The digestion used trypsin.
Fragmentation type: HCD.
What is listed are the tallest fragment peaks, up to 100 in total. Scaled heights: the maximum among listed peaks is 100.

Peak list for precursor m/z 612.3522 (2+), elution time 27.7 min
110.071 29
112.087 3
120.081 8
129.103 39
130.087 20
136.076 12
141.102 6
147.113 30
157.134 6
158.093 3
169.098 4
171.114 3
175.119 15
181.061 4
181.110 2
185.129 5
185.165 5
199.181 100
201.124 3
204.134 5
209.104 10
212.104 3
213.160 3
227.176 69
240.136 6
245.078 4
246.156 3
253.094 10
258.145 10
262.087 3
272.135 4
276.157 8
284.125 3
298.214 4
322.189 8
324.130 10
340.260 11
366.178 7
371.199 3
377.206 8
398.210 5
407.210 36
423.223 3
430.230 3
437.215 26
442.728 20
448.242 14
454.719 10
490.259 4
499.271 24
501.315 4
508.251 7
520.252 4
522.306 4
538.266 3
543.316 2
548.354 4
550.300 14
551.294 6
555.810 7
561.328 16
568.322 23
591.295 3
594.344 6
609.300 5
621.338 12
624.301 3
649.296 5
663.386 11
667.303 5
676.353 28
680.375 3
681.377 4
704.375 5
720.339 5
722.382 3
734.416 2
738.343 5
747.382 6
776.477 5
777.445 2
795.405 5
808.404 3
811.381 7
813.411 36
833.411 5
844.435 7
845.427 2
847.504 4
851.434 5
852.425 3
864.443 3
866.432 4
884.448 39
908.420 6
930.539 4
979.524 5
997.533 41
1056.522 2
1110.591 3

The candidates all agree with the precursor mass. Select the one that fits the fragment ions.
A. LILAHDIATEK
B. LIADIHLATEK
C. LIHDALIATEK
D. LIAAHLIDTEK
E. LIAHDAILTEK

(A)

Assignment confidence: very strong
Peak annotations:
a2: 199.181
b2: 227.176
y9: 997.533
y8: 884.448
y1-H2O: 129.103
y7: 813.411
y7++: 407.210
y1: 147.113
immonium H: 110.071
y6: 676.353
internal LAHD: 437.215
y9++: 499.271
y1-NH3: 130.087
y8++: 442.728
y5: 561.328
y4: 448.242
b6: 663.386
b3: 340.260
y2-H2O: 258.145
internal HD: 253.094
internal AH: 209.104
internal AHD: 324.130
internal LAH: 322.189
y3: 377.206
y2: 276.157
y10++: 555.810
internal HDI: 366.178
internal LA-CO: 157.134
y7-H2O: 795.405
internal LA: 185.129
y9-H2O: 979.524
y8-H2O: 866.432
b5: 548.354
b8: 847.504
y9-H2O++: 490.259
internal ILA: 298.214
b9-H2O: 930.539
y4-H2O: 430.230
internal AH-CO: 181.110
y5-H2O: 543.316